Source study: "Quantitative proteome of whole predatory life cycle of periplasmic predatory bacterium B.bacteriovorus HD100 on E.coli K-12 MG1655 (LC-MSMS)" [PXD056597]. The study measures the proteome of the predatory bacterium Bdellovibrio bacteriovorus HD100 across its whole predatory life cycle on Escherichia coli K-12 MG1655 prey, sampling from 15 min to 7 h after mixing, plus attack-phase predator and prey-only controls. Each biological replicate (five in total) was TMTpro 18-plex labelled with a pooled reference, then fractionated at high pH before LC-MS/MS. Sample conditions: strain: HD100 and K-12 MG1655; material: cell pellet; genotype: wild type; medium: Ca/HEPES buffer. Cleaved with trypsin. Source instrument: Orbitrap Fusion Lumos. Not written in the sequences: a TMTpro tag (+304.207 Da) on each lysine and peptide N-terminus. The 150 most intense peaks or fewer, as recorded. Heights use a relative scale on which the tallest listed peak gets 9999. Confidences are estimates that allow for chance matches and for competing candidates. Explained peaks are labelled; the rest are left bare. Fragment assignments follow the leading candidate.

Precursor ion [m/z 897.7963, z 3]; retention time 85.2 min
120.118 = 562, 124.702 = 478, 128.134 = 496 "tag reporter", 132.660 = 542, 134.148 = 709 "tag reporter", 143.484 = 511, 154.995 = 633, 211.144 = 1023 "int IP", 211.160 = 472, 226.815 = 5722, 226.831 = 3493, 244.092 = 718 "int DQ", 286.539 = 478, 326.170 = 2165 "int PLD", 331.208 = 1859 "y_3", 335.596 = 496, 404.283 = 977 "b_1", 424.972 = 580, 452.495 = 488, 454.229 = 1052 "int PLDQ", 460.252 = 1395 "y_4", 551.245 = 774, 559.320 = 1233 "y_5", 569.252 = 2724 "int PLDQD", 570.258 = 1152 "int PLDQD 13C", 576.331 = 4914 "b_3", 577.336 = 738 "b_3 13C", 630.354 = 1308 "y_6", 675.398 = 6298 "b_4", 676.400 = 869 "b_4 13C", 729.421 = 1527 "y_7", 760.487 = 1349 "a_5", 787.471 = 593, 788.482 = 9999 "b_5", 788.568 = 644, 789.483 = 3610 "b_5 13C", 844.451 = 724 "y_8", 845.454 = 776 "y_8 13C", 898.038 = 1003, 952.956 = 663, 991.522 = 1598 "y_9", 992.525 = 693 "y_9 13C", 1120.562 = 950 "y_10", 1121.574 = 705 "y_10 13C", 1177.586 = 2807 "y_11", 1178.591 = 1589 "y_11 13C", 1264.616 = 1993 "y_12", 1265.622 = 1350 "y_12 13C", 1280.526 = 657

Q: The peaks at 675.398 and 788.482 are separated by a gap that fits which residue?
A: Spacing 113.084 -> leucine or isoleucine (L/I), residue mass 113.084.

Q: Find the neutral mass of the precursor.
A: By the relation M = (m/z − 1.00728) × 3, M is 2690.367 Da.

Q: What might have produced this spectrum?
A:
1) VGDVIPLDQDASGEFDVAVEGVR | almost certain

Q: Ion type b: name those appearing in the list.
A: b1, b3, b4 and b5.

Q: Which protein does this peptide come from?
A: Flagellar motor switch protein FliM (fliM, Q6MI46), residues 288 to 310.

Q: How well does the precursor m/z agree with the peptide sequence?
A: Compared with the calculated m/z (897.7981), the error amounts to -2.0 ppm.

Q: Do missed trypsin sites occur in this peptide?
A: No site was missed.